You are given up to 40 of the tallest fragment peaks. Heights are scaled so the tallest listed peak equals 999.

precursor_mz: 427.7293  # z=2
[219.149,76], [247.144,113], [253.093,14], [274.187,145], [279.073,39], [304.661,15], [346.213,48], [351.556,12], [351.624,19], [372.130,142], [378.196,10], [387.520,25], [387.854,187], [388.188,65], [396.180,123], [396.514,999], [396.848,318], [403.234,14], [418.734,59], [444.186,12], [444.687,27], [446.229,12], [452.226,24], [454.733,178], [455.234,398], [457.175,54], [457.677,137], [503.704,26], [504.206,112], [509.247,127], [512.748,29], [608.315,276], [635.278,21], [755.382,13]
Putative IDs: {"VFVGGYGR": 0.95}
PTMs: none | Elemental formula: C40H59N11O10 | Theoretical neutral mass: 853.4446 Da | Precursor mass error: -0.7 ppm | Share of listed intensity explained: 19% | Measured neutral mass: 853.444 Da | Stretches of unproven order: G5-R8
Interpreted peaks: a2 (219.149), b2 (247.144), y6++ (304.661), b3 (346.213), y7++ (378.196), b4 (403.234), y4 (452.226), y5 (509.247), y6 (608.315), y7 (755.382)

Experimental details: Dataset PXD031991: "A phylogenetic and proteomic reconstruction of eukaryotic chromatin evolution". Recorded for this sample: organism: Acanthamoeba castellanii; extract: acid-extracted histones. Digestion enzyme: trypsin. The instrument in this experiment was Orbitrap Fusion Lumos; ions were fragmented by CID.